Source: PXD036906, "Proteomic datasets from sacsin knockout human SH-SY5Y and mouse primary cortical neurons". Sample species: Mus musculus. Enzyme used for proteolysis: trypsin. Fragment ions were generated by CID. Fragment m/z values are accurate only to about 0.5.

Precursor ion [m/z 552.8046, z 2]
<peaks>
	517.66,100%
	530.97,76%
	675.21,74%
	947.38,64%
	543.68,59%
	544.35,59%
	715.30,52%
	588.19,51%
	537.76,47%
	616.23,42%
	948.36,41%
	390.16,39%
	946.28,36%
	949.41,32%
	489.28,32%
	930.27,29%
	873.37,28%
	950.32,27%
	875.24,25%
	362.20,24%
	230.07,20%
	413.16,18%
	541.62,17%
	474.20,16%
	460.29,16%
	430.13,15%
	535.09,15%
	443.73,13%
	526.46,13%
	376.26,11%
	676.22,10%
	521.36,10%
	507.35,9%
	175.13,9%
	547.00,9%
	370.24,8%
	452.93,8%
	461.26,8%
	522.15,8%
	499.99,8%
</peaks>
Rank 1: (+229.16)-C(+57.02)VVSPTGR
Confidence: 0.99
Bonds covered: 6 of 7 | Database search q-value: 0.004 | Protein: Lysophospholipase-like protein 1 (Lyplal1, Q3UFF7) | Location: 13-20 | Residues the ladder does not order: P5-T6
Peak annotations:
y1 175.13
a1 362.20
b1 390.16
y4-17 413.16
y4 430.13
b2 489.28
y5-17 499.99
p-18^2 543.68
b3 588.19
y6 616.23
b4 675.21
b4 13C 676.22
y7 715.30
b6 873.37
b7 930.27